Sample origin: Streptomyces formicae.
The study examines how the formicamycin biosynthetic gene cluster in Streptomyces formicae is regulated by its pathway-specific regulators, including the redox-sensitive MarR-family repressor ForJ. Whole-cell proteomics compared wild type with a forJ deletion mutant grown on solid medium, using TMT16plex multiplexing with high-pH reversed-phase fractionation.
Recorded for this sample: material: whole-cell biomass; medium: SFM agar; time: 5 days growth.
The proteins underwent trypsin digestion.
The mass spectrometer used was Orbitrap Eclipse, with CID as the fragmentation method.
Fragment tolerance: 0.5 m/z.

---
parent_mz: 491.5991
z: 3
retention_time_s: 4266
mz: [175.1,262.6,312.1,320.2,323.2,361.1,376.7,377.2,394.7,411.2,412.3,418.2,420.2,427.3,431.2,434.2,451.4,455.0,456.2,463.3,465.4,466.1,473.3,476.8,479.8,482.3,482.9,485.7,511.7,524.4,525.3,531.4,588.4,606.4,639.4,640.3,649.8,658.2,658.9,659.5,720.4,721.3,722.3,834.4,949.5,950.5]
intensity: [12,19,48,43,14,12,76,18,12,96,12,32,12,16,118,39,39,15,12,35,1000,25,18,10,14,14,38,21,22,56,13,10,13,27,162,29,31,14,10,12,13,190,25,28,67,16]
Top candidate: [TMTpro]-WDDIDIVHR
Match confidence: firm
Alternative assignments: -
Calculated mass: 1471.7744 Da
Error: +0.7 ppm
Explained intensity: 41%
Cleavages seen: 7 of 8
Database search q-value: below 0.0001
Observed mass: 1471.775 Da
Stretches of unproven order: W1-D2
Annotation: 312.1 -> y(2) | 320.2 -> y(5)++ | 376.7 -> y(6)++ | 411.2 -> y(3) | 412.3 -> y(3) 13C | 434.2 -> y(7)++ | 463.3 -> a(1) | 482.9 -> y(8)-H2O++ | 485.7 -> parent-H2O+++ | 524.4 -> y(4) | 525.3 -> y(4) 13C | 606.4 -> b(2) | 639.4 -> y(5) | 640.3 -> y(5) 13C | 649.8 -> b(8)++ | 721.3 -> b(3) | 722.3 -> b(3) 13C | 834.4 -> b(4) | 949.5 -> b(5) | 950.5 -> b(5) 13C